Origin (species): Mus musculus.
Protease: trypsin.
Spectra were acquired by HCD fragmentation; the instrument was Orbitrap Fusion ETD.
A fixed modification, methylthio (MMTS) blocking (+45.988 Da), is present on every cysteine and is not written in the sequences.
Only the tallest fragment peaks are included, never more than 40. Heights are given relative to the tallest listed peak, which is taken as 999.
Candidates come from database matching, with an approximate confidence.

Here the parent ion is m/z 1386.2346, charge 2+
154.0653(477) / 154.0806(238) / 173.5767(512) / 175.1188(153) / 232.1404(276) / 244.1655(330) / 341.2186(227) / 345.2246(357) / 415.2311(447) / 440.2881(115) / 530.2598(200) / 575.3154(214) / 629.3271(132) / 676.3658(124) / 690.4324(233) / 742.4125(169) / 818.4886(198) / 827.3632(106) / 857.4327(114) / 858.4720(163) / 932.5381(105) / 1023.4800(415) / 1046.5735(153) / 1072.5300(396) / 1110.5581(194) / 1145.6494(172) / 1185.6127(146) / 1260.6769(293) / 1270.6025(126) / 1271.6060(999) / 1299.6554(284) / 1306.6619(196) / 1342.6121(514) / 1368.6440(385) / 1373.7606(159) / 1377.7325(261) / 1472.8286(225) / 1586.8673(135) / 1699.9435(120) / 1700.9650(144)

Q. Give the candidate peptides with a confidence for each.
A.
- VLQVLHQNNVDLVNIGGTDIVDGNPK [0.99]

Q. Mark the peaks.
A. 244.1655 [y2], 341.2186 [b3], 415.2311 [y4], 440.2881 [b4], 530.2598 [y5], 629.3271 [y6], 690.4324 [b6], 742.4125 [y7], 818.4886 [b7], 857.4327 [y8], 932.5381 [b8], 1046.5735 [b9], 1072.5300 [y11], 1145.6494 [b10], 1185.6127 [y12], 1260.6769 [b11], 1299.6554 [y13], 1373.7606 [b12], 1377.7325 [parent-NH3²⁺], 1472.8286 [b13], 1586.8673 [b14], 1699.9435 [b15]

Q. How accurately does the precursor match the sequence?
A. Theoretical m/z = 1386.2380, thus error = -2.4 ppm.

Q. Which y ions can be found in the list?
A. y2, y4, y5, y6, y7, y8, y11, y12 and y13.

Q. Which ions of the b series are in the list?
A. b3, b4, b6, b7, b8, b9, b10, b11, b12, b13, b14 and b15.